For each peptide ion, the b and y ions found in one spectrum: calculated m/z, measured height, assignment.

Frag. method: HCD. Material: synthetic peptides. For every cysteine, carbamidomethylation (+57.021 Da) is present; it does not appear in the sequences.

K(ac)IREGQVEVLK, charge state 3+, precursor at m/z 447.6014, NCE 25
147.113 34 y1
220.653 6 b3++
260.197 20 y2
284.197 7 b2
285.174 5 b4++
294.192 13 y5++
313.685 9 b5++
358.221 1 y6++
359.265 19 y3
377.714 60 b6++
427.248 17 b7++
440.298 5 b3
488.308 64 y4
491.769 34 b8++
529.304 100 y9++
541.304 8 b9++
569.341 7 b4
585.846 50 y10++
587.376 70 y5
597.846 1 b10++
626.362 18 b5
715.435 5 y6
754.421 62 b6
772.456 4 y7
853.489 8 b7
901.499 1 y8
982.532 12 b8
1081.600 9 b9

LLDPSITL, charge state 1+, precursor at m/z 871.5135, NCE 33
227.175 19 b2
233.150 22 y2
342.202 41 b3
526.287 44 b5
530.318 100 y5
639.371 48 b6

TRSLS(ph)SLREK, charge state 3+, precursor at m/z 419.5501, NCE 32
147.113 19 y1
216.632 1 y3++
258.156 21 b2
273.174 9 y4++
276.155 7 y2
313.139 3 b5++
316.690 26 y5++
345.188 5 b3
432.257 39 y3
458.272 10 b4
491.247 8 b8++
500.247 1 y8++
545.341 58 y4
555.769 5 b9++
578.298 5 y9++
625.271 2 b5
632.373 100 y5

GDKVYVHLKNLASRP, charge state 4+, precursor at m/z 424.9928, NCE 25
173.056 4 b2
272.172 7 y2
345.873 14 y9+++
359.204 100 y3
385.549 4 b10+++
393.235 4 y7++
400.219 18 b4
423.243 18 b11+++
430.241 82 y4
433.251 4 y11+++
446.922 7 b12+++
449.777 14 y8++
466.273 11 y12+++
508.972 14 y13+++
518.307 25 y9++
520.798 7 b9++
543.325 14 y5
563.282 11 b5
567.841 4 y10++
577.819 11 b10++
634.362 4 b11++
649.372 4 y11++
657.368 7 y6
662.351 7 b6

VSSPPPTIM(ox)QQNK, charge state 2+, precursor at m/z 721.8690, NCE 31
147.113 1 y1
187.108 1 b2
261.156 2 y2
371.193 1 b4
488.250 6 y8++
536.776 35 y9++
585.303 100 y10++
628.819 8 y11++
664.308 3 y5
777.392 1 y6
878.440 1 y7
975.493 21 y8
1072.546 29 y9
1169.598 6 y10
1256.630 1 y11

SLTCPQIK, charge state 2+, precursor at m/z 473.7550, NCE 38
147.113 16 y1
201.123 32 b2
260.197 23 y2
302.171 2 b3
323.173 1 y5++
388.255 6 y3
485.308 100 y4
645.339 16 y5
746.387 27 y6

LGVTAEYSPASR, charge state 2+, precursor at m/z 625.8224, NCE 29
171.113 14 b2
175.119 5 y1
270.181 19 b3
371.229 16 b4
430.241 32 y4
442.266 5 b5
491.235 8 y9++
517.273 45 y5
571.309 4 b6
680.336 79 y6
809.379 90 y7
880.416 92 y8
981.464 100 y9
1137.553 13 y11

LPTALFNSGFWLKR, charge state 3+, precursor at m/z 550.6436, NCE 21
211.144 18 b2
312.192 4 b3
383.229 6 b4
416.298 4 y3
496.313 6 b5
504.275 4 y8++
577.809 24 y9++
602.377 4 y4
634.351 27 y10++
669.870 29 y11++
720.393 100 y12++
768.920 51 y13++

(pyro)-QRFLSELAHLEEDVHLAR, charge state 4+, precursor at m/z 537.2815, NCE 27
175.119 2 y1
246.156 7 y2
248.653 31 y4++
298.187 100 y5++
359.240 25 y3
406.879 20 y10+++
420.222 3 y7++
429.229 2 b7++
430.558 6 y11+++
468.253 10 y12+++
484.743 5 y8++
496.299 10 y4
528.293 4 b4
533.277 32 b9++
541.285 18 y9++
589.819 9 b10++
596.629 9 b15+++
609.815 23 y10++
634.323 3 b16+++
645.333 8 y11++
654.341 6 b11++
718.862 6 b12++
744.367 17 b6
776.376 98 b13++
825.910 11 b14++
857.452 9 b7
928.489 13 b8
968.480 3 y8

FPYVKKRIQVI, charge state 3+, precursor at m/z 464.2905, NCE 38
132.102 56 y1
231.170 12 y2
245.128 21 b2
359.229 2 y3
408.192 8 b3
442.806 18 y7++
460.279 4 b7++
492.340 15 y8++
516.821 3 b8++
573.872 25 y9++
580.851 7 b9++
622.398 27 y10++
628.414 25 y5
756.509 63 y6
884.604 100 y7
983.672 65 y8
1146.736 28 y9
1160.694 2 b9